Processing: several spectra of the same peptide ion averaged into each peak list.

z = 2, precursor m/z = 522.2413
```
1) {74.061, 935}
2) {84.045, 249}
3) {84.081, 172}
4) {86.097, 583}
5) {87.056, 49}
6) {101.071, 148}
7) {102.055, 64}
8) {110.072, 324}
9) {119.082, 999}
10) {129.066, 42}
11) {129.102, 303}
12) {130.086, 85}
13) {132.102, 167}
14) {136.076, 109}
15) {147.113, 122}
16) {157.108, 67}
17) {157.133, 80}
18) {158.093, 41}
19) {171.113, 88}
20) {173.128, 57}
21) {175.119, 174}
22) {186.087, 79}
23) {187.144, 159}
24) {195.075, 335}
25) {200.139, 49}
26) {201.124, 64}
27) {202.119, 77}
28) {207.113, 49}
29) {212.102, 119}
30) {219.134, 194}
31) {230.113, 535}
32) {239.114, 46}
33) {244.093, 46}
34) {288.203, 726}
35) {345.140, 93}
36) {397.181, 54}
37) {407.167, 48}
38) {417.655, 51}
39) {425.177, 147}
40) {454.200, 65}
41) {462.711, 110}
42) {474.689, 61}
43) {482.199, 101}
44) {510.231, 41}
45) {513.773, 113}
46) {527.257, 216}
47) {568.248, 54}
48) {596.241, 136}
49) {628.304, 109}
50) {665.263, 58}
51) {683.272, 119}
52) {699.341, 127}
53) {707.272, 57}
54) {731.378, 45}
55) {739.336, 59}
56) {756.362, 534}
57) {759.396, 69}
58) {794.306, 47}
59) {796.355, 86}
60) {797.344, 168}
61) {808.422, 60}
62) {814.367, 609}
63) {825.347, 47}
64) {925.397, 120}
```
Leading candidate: TQDATHGNSL - 0.99
Calculated mass: 1042.4680 Da | Explained intensity: 49% | Cleavages seen: 6 of 9 | From protein: Large ribosomal subunit protein uL3 (rplC, P60438) | Residues: 129-138 | Taxon: Escherichia coli
Fragment matches: {"74.06": "a1", "84.05": "imm Q-NH3", "86.10": "imm L/I", "87.06": "imm N", "101.07": "imm Q", "110.07": "imm H", "132.10": "y1", "201.12": "y2-H2O", "202.12": "a2", "212.10": "b2-H2O", "219.13": "y2", "230.11": "b2", "239.11": "int TH", "244.09": "int QD", "345.14": "b3", "425.18": "int DATH", "462.71": "y9-H2O++", "510.23": "y5-NH3", "527.26": "y5", "628.30": "y6", "699.34": "y7", "796.36": "y8-H2O", "797.34": "y8-NH3", "814.37": "y8", "825.35": "b8", "925.40": "y9-NH3"}

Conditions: Material from Escherichia coli was analysed. The spectra were recorded with HCD fragmentation.